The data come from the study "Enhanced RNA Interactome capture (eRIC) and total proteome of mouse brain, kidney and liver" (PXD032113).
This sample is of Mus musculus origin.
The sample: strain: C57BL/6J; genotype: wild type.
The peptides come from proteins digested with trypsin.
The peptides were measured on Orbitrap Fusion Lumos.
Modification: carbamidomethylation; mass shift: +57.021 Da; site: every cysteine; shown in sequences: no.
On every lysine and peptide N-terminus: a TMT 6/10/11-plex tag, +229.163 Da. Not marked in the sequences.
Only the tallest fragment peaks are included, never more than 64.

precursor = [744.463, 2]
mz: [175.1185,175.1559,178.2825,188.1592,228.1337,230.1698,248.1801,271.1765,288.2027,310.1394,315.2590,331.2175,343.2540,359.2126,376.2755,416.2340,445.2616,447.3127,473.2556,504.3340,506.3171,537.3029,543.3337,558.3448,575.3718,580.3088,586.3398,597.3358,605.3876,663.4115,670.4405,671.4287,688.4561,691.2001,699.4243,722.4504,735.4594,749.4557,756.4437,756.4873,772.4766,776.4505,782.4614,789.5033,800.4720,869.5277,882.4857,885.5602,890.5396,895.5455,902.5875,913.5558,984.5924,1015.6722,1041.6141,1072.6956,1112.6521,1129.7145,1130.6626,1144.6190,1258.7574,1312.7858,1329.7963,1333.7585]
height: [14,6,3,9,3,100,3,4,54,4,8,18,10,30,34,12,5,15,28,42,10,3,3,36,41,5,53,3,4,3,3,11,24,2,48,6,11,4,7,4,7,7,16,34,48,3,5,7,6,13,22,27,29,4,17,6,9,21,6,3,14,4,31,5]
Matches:
1. EGGLLTLAGAK (confidence 99%)
Mods: only the fixed ones | Chemical formula: C61[13C]8H120N14[15N]2O19 | Calculated mass: 1486.9125 Da | Intensity explained: 75% | Backbone bonds with an ion: 10 of 10 | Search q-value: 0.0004 | Source protein: Dihydropteridine reductase (Qdpr, Q8BVI4) | Residues: 125-135 | Protein's organism: Mus musculus | Precursor neutral mass: 1486.911 Da | Order not fixed by the main ion series: none
Identified fragments:
- internal GGL, 228.1337
- whole tag, 230.1698
- a1, 331.2175
- b1, 359.2126
- y1, 376.2755
- b2, 416.2340
- a3, 445.2616
- y2, 447.3127
- b3, 473.2556
- y3, 504.3340
- y4-NH3, 558.3448
- y4, 575.3718
- b4, 586.3398
- y5-NH3, 671.4287
- y5, 688.4561
- b5, 699.4243
- parent-H2O++, 735.4594
- y6-NH3, 772.4766
- b6-H2O, 782.4614
- y6, 789.5033
- b6, 800.4720
- y7-NH3, 885.5602
- b7-H2O, 895.5455
- y7, 902.5875
- b7, 913.5558
- b8, 984.5924
- y8, 1015.6722
- b9, 1041.6141
- y9, 1072.6956
- b10, 1112.6521
- y10, 1129.7145